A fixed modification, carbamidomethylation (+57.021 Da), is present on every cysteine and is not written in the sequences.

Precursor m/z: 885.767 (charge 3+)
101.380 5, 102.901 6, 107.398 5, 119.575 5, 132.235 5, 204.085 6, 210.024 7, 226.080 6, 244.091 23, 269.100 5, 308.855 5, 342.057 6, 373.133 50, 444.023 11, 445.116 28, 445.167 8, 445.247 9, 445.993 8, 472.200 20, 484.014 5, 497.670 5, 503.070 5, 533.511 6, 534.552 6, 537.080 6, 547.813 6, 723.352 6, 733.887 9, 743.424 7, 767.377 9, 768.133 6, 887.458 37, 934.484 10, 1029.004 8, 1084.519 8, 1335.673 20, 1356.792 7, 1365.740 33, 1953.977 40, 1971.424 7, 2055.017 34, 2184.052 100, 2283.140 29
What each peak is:
1365.740 → y13
1953.977 → y19
2055.017 → y20 +T
2184.052 → y21 +E
2283.140 → y22 +V
244.091 → b2 +[Acetyl]-SN
373.133 → b3 +E
472.200 → b4 +V
226.080 → b2-H2O
Assignment: [Acetyl]-SNEVETSTTNGQPDQQAAPKAPSKK (confidence 90%)
Modifications: acetylation on the N-terminus; Formula: C109H179N33O44; Calculated monoisotopic mass: 2654.2784 Da; Share of listed intensity explained: 53%; Bonds covered: 6 of 24; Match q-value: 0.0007; Source protein: Disabled homolog 2 (Dab2, P98078); Neutral mass: 2654.279 Da

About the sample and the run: Species in the dataset: Homo sapiens and Mus musculus. The sample: method: HCD, Orbitrap MS/MS peak list (MaxQuant). Enzymatic digestion was performed using trypsin. Note that fragments of known charge are reported as if singly charged.